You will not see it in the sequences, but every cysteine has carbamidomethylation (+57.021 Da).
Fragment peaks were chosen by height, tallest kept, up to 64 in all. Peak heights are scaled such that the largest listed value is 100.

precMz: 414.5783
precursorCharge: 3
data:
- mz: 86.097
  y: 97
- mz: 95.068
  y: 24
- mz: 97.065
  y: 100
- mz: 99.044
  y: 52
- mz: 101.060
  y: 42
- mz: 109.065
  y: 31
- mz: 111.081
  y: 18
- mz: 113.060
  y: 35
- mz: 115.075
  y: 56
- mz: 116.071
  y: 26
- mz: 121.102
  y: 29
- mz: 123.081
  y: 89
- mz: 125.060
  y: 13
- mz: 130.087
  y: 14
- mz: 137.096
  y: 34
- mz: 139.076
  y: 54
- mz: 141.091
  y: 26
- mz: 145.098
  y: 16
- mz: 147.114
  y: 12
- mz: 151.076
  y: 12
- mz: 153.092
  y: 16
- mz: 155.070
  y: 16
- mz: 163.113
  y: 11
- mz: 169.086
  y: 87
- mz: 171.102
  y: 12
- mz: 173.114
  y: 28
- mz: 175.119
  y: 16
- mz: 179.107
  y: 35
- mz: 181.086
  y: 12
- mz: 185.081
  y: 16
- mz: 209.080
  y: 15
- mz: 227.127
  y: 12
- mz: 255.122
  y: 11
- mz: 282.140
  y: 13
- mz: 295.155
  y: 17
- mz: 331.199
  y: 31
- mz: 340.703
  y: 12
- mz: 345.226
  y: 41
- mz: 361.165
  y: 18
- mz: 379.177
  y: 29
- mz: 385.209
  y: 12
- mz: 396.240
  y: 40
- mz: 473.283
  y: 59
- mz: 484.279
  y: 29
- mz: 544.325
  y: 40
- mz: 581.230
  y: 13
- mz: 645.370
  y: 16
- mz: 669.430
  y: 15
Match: SPTVVITAQAVR (0.99)
Monoisotopic mass: 1240.7139 Da | Precursor mass error: -0.7 ppm | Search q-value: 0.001 | Neutral mass: 1240.713 Da | Order not shown by the fragments: S1-V4, A10-V11
Explained peaks: 175.119 -> y1+; 345.226 -> y3+; 173.114 -> y3++; 473.283 -> y4+; 544.325 -> y5+; 645.370 -> y6+; 385.209 -> b4+; 484.279 -> b5+; 86.097 -> L/I immonium

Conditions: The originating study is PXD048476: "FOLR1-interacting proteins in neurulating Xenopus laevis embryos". Derived from Xenopus laevis. The peptides come from proteins digested with trypsin. Mass spectrometer: Q Exactive.